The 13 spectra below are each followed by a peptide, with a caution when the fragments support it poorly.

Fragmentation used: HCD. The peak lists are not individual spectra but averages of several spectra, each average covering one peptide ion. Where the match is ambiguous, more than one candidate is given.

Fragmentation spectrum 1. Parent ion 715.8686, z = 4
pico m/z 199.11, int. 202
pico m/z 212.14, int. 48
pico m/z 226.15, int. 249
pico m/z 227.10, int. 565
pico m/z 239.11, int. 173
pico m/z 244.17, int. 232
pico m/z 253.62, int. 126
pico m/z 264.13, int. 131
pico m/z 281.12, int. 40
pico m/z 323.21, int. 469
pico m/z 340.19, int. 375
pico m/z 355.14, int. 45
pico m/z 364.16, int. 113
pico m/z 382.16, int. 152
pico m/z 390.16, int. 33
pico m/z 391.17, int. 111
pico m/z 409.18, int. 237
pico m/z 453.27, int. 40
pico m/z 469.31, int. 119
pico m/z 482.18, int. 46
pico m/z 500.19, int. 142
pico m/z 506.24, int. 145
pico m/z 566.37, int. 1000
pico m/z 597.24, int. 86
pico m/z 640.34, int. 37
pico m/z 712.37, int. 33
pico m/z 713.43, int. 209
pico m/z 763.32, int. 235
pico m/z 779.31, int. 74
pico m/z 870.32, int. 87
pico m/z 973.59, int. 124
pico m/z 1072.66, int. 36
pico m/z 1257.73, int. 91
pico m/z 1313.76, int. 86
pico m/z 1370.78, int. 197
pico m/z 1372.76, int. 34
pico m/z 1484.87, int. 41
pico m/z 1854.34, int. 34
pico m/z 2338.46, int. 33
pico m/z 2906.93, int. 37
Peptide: THTC[Carbamidomethyl]PP[Oxidation]C[Carbamidomethyl]PAPELLGGPSVFLFPPKPK
P(correct): 0.80
Also possible: THTC[Carbamidomethyl]P[Oxidation]PC[Carbamidomethyl]PAPELLGGPSVFLFPPKPK - 0.05
Explained peaks, assuming the first:
- 566.37: y(5)
- 227.10: PE internal
- 323.21: PPK internal
- 340.19: PEL internal
- 226.15: y(2)-H2O
- 244.17: y(2)
- 713.43: y(6)
- 199.11: PE-CO internal
- 1370.78: y(13)
- 239.11: b(2)
- 500.19: b(4)
- 973.59: y(8)
- 469.31: y(4)
- 870.32: b(7)
- 1313.76: y(12)
- 597.24: b(5)
- 482.18: b(4)-H2O
- 453.27: PELL internal
- 1072.66: y(9)

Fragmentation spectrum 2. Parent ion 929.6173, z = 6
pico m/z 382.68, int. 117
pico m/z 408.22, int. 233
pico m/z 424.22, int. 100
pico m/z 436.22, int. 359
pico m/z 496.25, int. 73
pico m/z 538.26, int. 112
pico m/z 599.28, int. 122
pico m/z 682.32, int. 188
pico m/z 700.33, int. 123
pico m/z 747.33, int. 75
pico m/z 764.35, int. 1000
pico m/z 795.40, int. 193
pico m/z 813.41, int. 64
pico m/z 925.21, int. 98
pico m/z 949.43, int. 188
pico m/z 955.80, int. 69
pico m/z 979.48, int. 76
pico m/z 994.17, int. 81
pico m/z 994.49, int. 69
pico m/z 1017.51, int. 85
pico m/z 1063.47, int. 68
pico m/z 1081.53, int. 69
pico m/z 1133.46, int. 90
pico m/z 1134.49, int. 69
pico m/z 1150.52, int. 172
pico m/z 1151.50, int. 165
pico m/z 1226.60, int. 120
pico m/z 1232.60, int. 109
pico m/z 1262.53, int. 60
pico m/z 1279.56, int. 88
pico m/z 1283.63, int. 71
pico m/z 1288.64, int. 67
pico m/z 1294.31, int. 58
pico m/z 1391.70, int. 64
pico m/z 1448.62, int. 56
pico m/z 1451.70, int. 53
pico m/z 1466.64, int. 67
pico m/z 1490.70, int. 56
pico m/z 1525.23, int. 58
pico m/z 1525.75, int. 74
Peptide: EPQVYTLPPSREEMTKNQVSLTC[Carbamidomethyl]LVKGFYPSDIAVEWESNGQPENNYK
P(correct): 0.60
Also possible: none close
Explained peaks:
- 764.35: y(6)
- 436.22: b(4)-H2O
- 949.43: y(8)
- 1150.52: y(10)
- 700.33: b(6)-H2O
- 599.28: b(5)-H2O
- 382.68: y(6)++
- 538.26: y(4)
- 1232.60: b(32)+++
- 424.22: y(3)
- 1133.46: y(10)-NH3
- 1279.56: y(11)
- 747.33: y(6)-NH3
- 496.25: KGFY internal
- 1063.47: y(9)
- 813.41: b(7)-H2O
- 1262.53: y(11)-NH3
- 1448.62: y(12)-NH3

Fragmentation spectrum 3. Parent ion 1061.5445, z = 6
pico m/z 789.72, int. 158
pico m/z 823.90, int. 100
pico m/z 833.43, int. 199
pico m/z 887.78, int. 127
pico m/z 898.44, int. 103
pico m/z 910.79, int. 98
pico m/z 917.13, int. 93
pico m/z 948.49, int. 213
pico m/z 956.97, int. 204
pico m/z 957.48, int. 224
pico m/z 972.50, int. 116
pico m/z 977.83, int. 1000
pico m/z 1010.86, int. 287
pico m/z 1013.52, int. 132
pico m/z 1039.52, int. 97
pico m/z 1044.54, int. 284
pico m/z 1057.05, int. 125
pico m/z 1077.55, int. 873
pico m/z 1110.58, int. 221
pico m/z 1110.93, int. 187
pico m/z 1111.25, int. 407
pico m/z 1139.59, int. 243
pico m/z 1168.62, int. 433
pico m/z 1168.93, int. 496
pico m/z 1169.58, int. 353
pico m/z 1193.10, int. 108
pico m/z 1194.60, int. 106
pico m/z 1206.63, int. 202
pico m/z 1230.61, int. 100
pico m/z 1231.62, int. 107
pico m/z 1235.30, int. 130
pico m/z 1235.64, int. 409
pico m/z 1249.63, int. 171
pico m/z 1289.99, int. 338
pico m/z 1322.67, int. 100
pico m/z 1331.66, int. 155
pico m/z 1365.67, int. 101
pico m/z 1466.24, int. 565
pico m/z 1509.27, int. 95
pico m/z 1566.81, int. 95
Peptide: TVSWNSGALTSGVHTFPAVLQSSGLYSLSSVVTVPSSSLGTQTYIC[Carbamidomethyl]NVNHKPSNTKVDKR
P(correct): 0.60
Also possible: none close
Explained peaks:
- 977.83: y(26)+++
- 1077.55: b(21)++
- 1466.24: y(26)++
- 1168.62: y(32)+++
- 1235.64: y(34)+++ isotope
- 1010.86: y(27)+++
- 1139.59: y(31)+++
- 957.48: b(19)++ isotope
- 1110.58: y(30)+++
- 956.97: b(19)++
- 1249.63: b(25)++
- 1013.52: b(20)++
- 1235.30: y(34)+++
- 1193.10: b(24)++
- 898.44: b(9)-H2O
- 1365.67: b(27)-H2O++
- 1230.61: y(21)++
- 1322.67: b(26)-NH3++
- 1509.27: b(30)-H2O++

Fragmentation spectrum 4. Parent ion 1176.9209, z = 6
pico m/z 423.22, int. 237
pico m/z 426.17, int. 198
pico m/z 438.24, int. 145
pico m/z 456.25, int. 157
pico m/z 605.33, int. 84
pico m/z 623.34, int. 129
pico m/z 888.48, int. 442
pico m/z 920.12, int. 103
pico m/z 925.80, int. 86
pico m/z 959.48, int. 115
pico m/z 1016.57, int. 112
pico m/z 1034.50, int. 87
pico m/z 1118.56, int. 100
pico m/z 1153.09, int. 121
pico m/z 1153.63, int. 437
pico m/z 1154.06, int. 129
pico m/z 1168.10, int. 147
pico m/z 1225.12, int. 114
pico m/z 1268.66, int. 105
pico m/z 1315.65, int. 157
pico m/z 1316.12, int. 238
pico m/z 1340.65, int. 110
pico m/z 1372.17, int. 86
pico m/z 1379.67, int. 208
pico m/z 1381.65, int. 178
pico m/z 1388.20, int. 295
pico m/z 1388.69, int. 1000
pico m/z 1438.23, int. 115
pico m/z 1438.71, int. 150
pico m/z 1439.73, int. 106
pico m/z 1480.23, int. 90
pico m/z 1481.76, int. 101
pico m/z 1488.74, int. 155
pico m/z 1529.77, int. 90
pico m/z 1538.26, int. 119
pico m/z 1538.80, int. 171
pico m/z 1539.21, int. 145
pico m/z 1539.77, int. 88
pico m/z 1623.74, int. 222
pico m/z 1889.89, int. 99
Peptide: DYFPEPVTVSWNSGALTSGVHTFPAVLQSSGLYSLSSVVTVPSSSLGTQTYIC[Carbamidomethyl]NVN[Deamidated]HKPSNTKVDK
P(correct): 0.55
Also possible: DYFPEPVTVSWNSGALTSGVHTFPAVLQSSGLYSLSSVVTVPSSSLGTQTYIC[Carbamidomethyl]N[Deamidated]VNHKPSNTKVDK - 0.05
Explained peaks, assuming the first:
- 1388.69: y(25)++
- 888.48: y(8)
- 1153.63: y(10)
- 423.22: PEPV internal
- 1379.67: y(25)-H2O++
- 426.17: b(3)
- 1488.74: y(27)++
- 623.34: PEPVTV internal
- 1153.09: y(20)++
- 1538.26: y(28)++
- 959.48: y(16)++
- 1438.23: y(26)++
- 1016.57: y(9)
- 1268.66: y(11)
- 1481.76: y(13)
- 1889.89: b(36)-NH3++
- 1480.23: y(27)-NH3++
- 1529.77: y(28)-NH3++
- 1372.17: b(26)-NH3++

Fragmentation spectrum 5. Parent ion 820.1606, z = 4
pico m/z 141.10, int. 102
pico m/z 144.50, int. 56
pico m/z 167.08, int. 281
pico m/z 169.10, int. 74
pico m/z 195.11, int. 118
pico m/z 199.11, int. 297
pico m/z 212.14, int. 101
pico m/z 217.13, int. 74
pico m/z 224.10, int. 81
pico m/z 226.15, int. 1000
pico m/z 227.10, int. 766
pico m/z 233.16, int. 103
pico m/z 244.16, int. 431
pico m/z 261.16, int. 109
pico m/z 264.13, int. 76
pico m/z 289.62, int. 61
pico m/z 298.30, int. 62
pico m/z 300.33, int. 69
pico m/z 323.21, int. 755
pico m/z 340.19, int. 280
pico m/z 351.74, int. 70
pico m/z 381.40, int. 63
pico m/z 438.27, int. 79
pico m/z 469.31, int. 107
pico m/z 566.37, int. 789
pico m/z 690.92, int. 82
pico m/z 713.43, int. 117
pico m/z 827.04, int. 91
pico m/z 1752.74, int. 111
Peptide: SC[Carbamidomethyl]DKTHTCPPC[Carbamidomethyl]PAPELLGGPSVFLFPPKPK
P(correct): 0.60
Also possible: none close
Explained peaks:
- 226.15: y(2)-H2O
- 566.37: y(5)
- 323.21: PPK internal
- 244.16: y(2)
- 340.19: PEL internal
- 713.43: y(6)
- 469.31: y(4)

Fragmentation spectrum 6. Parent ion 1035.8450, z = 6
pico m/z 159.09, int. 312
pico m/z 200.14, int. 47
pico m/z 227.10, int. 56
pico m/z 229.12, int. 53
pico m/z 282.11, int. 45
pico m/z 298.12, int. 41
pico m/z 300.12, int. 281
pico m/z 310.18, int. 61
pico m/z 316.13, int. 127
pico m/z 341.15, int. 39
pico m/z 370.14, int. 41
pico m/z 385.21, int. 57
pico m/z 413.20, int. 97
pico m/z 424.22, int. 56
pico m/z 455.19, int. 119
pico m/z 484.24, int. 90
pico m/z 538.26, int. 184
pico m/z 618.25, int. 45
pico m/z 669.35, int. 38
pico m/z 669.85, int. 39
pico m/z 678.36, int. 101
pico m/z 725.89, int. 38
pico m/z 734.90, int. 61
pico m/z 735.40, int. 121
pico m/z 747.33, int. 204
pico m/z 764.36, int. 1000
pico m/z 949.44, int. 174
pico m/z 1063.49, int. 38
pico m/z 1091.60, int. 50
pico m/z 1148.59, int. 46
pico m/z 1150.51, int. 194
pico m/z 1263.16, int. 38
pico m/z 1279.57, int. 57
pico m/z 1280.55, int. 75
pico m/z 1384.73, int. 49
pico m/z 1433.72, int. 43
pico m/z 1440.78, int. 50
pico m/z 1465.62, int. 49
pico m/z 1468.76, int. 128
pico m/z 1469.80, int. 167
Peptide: AKGQPREPQVYTLPPSREEMTKNQVSLTC[Carbamidomethyl]LVKGFYPSDIAVEWESNGQPENNYK
P(correct): 0.90
Also possible: none close
Formula: C273H422N74O88S2; Share of listed intensity explained: 84%; Stretches of unproven order: A1-K2, G3-V10, Y11-T12, P14-E42, G47-Q48, P49-E50, Y53-K54
Explained peaks:
- 764.36: y(6)
- 159.09: imm W
- 300.12: PSD internal
- 747.33: y(6)-NH3
- 1150.51: y(10)
- 538.26: y(4)
- 949.44: y(8)
- 316.13: EW internal
- 455.19: PENN internal
- 678.36: b(12)++
- 413.20: PSDI internal
- 484.24: PSDIA internal
- 1280.55: y(11) isotope
- 734.90: b(13)++
- 310.18: y(2)
- 1279.57: y(11)
- 227.10: EP internal
- 424.22: y(3)
- 229.12: DI internal
- 1091.60: b(10)
- 1465.62: y(12)
- 200.14: b(2)
- 282.11: PSD-H2O internal
- 618.25: PENNY internal
- 298.12: EW-H2O internal
- 341.15: PEN internal
- 669.85: b(12)-NH3++
- 669.35: b(12)-H2O++
- 1063.49: y(9)
- 725.89: b(13)-H2O++

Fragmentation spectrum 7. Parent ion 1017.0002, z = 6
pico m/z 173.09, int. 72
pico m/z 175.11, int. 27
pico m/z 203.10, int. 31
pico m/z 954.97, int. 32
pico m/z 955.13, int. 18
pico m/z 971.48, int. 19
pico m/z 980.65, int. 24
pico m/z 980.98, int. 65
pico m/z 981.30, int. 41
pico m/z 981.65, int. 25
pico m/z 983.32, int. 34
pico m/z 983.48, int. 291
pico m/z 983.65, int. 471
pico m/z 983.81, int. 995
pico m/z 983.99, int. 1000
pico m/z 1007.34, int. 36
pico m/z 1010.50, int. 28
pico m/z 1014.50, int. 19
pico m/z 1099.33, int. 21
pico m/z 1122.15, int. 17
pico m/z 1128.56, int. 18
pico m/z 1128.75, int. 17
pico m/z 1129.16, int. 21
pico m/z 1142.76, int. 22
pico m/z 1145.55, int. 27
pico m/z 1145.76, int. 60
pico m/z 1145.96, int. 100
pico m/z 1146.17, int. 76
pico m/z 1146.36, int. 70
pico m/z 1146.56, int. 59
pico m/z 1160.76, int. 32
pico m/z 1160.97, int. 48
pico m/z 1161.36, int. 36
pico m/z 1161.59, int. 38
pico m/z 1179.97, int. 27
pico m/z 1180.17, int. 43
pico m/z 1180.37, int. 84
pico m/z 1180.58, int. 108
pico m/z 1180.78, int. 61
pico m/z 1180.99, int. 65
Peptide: TTPPVLDSDGSFFLYSKLTVDKSRWQQGNVFSC[Carbamidomethyl]SVMHEALHNHYTQKSLSLSPG
P(correct): 0.60
Also possible: none close
Explained peaks:
- 983.48: b(10)
- 1180.58: y(11)
- 173.09: y(2)
- 983.32: y(52)^6
- 203.10: b(2)
- 175.11: a(2)

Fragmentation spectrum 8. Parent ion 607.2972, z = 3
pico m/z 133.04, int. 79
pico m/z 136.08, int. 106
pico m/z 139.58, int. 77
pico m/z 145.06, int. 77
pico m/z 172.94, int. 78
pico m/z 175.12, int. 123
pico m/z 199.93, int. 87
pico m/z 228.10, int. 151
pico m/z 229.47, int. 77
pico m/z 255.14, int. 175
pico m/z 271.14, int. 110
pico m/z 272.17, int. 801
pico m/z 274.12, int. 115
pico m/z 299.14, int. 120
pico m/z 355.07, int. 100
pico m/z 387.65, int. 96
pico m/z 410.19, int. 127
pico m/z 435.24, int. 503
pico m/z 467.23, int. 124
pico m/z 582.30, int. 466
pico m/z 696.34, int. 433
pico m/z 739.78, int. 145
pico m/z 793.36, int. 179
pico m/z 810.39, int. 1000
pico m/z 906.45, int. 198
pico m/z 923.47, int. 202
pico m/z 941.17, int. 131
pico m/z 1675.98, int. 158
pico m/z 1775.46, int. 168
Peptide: SGTASVVC[Carbamidomethyl]LLNNFYPR plus a sodium ion in place of a proton (+21.982 Da), site not determined
P(correct): 0.90
Also possible: none close
Explained peaks:
- 810.39: y(6)
- 272.17: y(2)
- 435.24: y(3)
- 582.30: y(4)
- 696.34: y(5)
- 923.47: y(7)
- 906.45: y(7)-NH3
- 793.36: y(6)-NH3
- 255.14: y(2)-NH3
- 175.12: y(1)
- 274.12: C[Carbamidomethyl]L internal
- 136.08: imm Y
- 133.04: imm C(cam)

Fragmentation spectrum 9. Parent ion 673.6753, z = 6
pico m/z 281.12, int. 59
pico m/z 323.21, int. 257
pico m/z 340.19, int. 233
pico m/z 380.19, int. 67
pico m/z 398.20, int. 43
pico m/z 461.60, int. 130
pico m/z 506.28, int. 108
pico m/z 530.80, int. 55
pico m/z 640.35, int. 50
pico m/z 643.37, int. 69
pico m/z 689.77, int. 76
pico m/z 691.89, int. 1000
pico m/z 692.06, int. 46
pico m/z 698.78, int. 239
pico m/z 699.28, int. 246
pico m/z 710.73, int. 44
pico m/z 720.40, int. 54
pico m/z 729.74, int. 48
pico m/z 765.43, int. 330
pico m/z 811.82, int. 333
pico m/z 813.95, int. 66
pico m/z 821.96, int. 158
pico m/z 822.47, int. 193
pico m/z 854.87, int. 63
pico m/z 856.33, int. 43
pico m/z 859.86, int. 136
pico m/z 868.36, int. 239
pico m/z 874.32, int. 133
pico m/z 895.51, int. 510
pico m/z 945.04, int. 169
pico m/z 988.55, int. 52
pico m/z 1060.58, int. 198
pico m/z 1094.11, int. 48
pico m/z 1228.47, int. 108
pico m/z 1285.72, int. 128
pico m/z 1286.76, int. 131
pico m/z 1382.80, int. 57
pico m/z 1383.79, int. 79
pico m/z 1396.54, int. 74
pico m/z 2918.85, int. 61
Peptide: SC[Carbamidomethyl]DKTHTCPPCPAPELLGGPSVFLFPPKPKDTLMISR
P(correct): 0.90
Also possible: none close
Formula: C180H286N46O51S4; Share of listed intensity explained: 64%; Stretches of unproven order: S1-L17, G19-P20, P27-K28, P29-D31, T32-L33, M34-R37
Explained peaks:
- 691.89: y(12)++
- 895.51: y(15)++
- 765.43: y(13)++
- 323.21: PPK internal
- 340.19: PEL internal
- 1060.58: y(9)
- 822.47: y(14)++ isotope
- 945.04: y(16)++
- 821.96: y(14)++
- 461.60: y(12)+++
- 1285.72: y(11)
- 506.28: y(4)
- 1383.79: y(12) isotope
- 643.37: y(11)++
- 1382.80: y(12)
- 530.80: y(9)++
- 720.40: y(6)
- 988.55: y(17)++
- 729.74: y(20)+++
- 1094.11: y(20)++
- 710.73: y(19)+++

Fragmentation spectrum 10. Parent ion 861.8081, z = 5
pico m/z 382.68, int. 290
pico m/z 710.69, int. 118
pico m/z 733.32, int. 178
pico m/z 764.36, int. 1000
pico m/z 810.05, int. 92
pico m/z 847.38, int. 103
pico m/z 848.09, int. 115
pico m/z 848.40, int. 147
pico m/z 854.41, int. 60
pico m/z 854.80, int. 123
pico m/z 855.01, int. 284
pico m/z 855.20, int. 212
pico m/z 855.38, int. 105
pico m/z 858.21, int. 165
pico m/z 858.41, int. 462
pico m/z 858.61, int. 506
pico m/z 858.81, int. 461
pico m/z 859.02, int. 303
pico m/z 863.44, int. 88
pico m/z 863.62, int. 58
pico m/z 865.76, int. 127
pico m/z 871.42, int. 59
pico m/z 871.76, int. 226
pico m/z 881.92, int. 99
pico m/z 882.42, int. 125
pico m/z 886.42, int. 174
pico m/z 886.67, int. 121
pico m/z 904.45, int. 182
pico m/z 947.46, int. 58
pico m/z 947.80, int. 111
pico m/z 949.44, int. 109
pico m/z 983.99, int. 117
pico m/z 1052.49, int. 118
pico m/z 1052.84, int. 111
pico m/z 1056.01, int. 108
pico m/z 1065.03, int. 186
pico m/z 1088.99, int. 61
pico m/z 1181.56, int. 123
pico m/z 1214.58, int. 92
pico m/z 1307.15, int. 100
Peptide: EEMTKNQVSLTC[Carbamidomethyl]LVKGFYPSDIAVEWESNGQPENNYK
P(correct): 0.90
Also possible: none close
Formula: C188H286N48O64S2; Share of listed intensity explained: 62%; Stretches of unproven order: E1-N6, Q7-Y18, P19-D21, I22-A23, W26-N29, G30-Q31, P32-K37
Explained peaks:
- 764.36: y(6)
- 858.61: p-NH3^5 isotope
- 858.41: p-NH3^5
- 858.81: p-NH3^5 2nd isotope
- 859.02: p-NH3^5 3rd isotope
- 382.68: y(6)++
- 1065.03: b(18)++
- 904.45: b(24)+++
- 733.32: b(6)
- 858.21: p-H2O^5
- 947.80: b(25)+++ isotope
- 949.44: y(8)
- 1056.01: b(18)-H2O++
- 847.38: y(14)++
- 1214.58: b(21)++
- 810.05: b(21)+++
- 1088.99: y(19)++
- 871.42: b(23)+++
- 947.46: b(25)+++

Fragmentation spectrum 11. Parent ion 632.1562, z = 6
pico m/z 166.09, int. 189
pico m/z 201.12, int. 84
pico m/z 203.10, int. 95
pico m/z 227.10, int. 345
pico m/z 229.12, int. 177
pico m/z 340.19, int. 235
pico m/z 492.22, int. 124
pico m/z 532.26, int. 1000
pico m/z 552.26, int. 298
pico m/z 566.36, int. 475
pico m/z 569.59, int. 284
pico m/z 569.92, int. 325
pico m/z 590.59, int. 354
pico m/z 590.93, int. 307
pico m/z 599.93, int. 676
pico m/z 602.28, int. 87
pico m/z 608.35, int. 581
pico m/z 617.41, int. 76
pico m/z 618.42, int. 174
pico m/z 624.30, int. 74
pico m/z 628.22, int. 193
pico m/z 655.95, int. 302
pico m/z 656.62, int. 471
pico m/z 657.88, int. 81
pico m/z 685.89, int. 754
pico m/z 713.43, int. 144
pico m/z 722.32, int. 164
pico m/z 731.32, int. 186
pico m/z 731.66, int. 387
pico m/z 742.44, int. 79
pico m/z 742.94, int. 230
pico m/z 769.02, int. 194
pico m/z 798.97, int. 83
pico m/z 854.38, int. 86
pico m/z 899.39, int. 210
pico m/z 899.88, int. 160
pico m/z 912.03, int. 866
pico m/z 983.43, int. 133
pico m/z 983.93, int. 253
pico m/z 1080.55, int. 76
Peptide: VEPKSC[Carbamidomethyl]DKTHTC[Carbamidomethyl]PPC[Carbamidomethyl]PAPELLGGPSVFLFPPKPK
P(correct): 0.90
Also possible: none close
Formula: C171H267N43O48S3; Share of listed intensity explained: 59%; Stretches of unproven order: V1-E2, P3-C12, P13-C15, P16-A17, P18-E19, G22-L28, P30-K34
Explained peaks:
- 912.03: y(17)++
- 685.89: y(13)++
- 599.93: b(15)+++
- 608.35: y(17)+++
- 566.36: y(5)
- 731.66: b(19)+++ isotope
- 227.10: EP internal
- 655.95: b(17)+++
- 983.93: b(17)++ isotope
- 340.19: PEL internal
- 899.39: b(15)++
- 769.02: b(20)+++
- 731.32: b(19)+++
- 229.12: b(2)
- 722.32: b(12)++
- 899.88: b(15)++ isotope
- 713.43: y(6)
- 983.43: b(17)++
- 201.12: a(2)
- 798.97: y(15)++
- 742.44: y(14)++

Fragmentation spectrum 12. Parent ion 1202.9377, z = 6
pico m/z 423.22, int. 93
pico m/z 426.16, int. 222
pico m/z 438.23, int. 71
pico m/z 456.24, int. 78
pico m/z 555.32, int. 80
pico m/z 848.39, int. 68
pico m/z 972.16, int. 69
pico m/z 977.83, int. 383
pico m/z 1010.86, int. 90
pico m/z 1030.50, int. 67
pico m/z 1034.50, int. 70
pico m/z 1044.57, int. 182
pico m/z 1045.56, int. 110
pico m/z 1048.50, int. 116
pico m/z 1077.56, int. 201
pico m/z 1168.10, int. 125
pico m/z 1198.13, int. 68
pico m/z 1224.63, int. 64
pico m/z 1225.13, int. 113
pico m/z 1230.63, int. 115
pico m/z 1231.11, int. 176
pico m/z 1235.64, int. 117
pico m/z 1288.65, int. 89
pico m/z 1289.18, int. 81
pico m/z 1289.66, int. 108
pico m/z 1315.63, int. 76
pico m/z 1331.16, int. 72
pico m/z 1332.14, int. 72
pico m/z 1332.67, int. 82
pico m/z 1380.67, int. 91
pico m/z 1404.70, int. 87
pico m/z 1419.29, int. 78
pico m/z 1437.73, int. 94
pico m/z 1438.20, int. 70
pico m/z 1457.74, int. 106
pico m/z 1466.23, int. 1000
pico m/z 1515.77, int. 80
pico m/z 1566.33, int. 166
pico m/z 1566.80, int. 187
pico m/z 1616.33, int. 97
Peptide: DYFPEPVTVSWNSGALTSGVHTFPAVLQ[Deamidated]SSGLYSLSSVVTVPSSSLGTQTYIC[Carbamidomethyl]NVNHKPSNTKVDKR
P(correct): 0.25
Also possible: DYFPEPVTVSWN[Deamidated]SGALTSGVHTFPAVLQSSGLYSLSSVVTVPSSSLGTQTYIC[Carbamidomethyl]NVNHKPSNTKVDKR - 0.20; DYFPEPVTVSWNSGALTSGVHTFPAVLQSSGLYSLSSVVTVPSSSLGTQ[Deamidated]TYIC[Carbamidomethyl]NVNHKPSNTKVDKR - 0.05
Explained peaks, assuming the first:
- 1466.23: y(26)++
- 977.83: y(26)+++
- 426.16: b(3)
- 1077.56: y(29)+++
- 1044.57: y(9)
- 1566.33: y(28)++
- 1048.50: b(9)
- 1230.63: y(21)++
- 1045.56: y(9) isotope
- 1289.66: y(35)+++
- 1457.74: y(26)-NH3++
- 423.22: PEPV internal
- 1380.67: b(26)++
- 1010.86: y(27)+++
- 1515.77: y(27)++
- 1331.16: b(25)++
- 848.39: b(7)
- 1030.50: b(9)-H2O

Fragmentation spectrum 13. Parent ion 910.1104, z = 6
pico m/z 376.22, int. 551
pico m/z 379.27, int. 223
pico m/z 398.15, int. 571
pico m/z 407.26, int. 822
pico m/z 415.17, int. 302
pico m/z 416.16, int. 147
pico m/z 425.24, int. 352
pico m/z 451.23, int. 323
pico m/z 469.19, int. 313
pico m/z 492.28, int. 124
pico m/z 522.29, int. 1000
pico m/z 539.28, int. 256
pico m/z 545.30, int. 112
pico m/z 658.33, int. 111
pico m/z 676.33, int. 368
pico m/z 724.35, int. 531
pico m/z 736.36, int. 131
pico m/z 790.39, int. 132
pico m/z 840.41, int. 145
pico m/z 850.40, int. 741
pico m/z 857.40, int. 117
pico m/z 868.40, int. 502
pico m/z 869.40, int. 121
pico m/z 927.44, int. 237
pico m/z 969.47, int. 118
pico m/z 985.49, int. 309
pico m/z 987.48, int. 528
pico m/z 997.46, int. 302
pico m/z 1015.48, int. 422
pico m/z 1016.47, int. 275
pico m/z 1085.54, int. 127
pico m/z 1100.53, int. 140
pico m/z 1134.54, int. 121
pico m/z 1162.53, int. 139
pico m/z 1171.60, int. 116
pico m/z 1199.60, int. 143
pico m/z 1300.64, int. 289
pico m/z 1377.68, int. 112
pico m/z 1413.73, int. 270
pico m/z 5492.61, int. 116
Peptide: TTPPVLDSDGSFFLYSKLTVDKSRWQQGNVFSC[Carbamidomethyl]SVMHEALHNHYTQK
P(correct): 0.60
Also possible: none close
Explained peaks:
- 522.29: PPVLD internal
- 407.26: PPVL internal
- 398.15: MHE internal
- 376.22: y(3)
- 1015.48: y(25)+++
- 676.33: y(5)
- 425.24: PVLD internal
- 451.23: HEAL internal
- 469.19: MHEA internal
- 415.17: NHY internal
- 1413.73: y(35)+++
- 539.28: y(4)
- 927.44: y(7)
- 1199.60: b(12)-H2O
- 790.39: y(6)
- 492.28: LYSK internal
- 1377.68: y(11)
- 658.33: y(5)-H2O